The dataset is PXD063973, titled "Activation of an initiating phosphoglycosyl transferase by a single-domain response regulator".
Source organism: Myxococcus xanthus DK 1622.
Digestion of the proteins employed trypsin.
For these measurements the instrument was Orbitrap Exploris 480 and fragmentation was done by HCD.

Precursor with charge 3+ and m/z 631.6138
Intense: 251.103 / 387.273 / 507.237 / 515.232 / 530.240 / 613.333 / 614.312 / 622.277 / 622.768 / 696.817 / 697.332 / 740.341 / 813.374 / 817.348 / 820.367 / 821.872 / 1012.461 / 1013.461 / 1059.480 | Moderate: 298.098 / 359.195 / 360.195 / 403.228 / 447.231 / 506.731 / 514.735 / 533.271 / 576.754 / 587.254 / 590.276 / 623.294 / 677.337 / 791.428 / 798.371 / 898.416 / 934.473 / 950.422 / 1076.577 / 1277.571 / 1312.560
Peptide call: SYYSGFEGKQDDANKPS (confidence 0.60) / none of these (confidence 0.40)
Peak identities:
* 251.103 = b2
* 622.768 = b11-H2O 2+
* 696.817 = y13 2+
* 740.341 = y14 2+
* 821.872 = y15 2+